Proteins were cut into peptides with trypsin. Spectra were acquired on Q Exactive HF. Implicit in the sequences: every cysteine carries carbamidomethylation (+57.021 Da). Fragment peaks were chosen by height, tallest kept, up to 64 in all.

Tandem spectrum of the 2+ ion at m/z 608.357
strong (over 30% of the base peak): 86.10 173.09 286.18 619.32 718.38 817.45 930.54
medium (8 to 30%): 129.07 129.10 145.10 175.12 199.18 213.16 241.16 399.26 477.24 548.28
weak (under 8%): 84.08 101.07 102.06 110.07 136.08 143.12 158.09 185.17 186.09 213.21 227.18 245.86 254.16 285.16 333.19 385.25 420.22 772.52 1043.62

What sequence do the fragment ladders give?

The precursor ion (m/z 608.357, charge 2+) has a neutral mass of 1214.699 Da.

Take water plus a proton (19.018) as the start and read the y series from the C-terminus:
y1 175.12: +156.10 = R
y3 333.19: +158.07 = a gap that could be A + S, or G + T
y4 420.22: +87.03 = S
y5 477.24: +57.02 = G
y6 548.28: +71.04 = A
y7 619.32: +71.04 = A
y8 718.38: +99.06 = V
y9 817.45: +99.07 = V
y10 930.54: +113.09 = L/I
y11 1043.62: +113.08 = L/I
Step from the final y ion to the whole peptide (MH+): 172.09 = a gap that could be A + T

b series, read from the N-terminus, starting from a proton (1.007):
b2 173.09: +172.08 = a gap that could be A + T
b3 286.18: +113.09 = L/I
b4 399.26: +113.08 = L/I

What the steps support is <gap 172.08>LLVVAAGS<gap 158.07>R; they leave the rest open. Read L as L or I.

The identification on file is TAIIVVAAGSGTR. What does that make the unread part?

- TA: calculated 172.085, observed 172.08
- GT: calculated 158.069, observed 158.07
Total: 1214.698 Da calculated, 1214.699 Da from the precursor.

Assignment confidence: 0.99
Identified fragments: 86.10: imm(L/I), 101.07: int AG-CO, 129.07: int AG, 145.10: a2, 158.09: y1-NH3, 173.09: b2, 175.12: y1, 185.17: int IV-CO, 199.18: int II-CO, 213.16: int IV, 227.18: int II, 286.18: b3, 333.19: y3, 399.26: b4, 420.22: y4, 477.24: y5, 548.28: y6, 619.32: y7, 718.38: y8, 817.45: y9, 930.54: y10, 1043.62: y11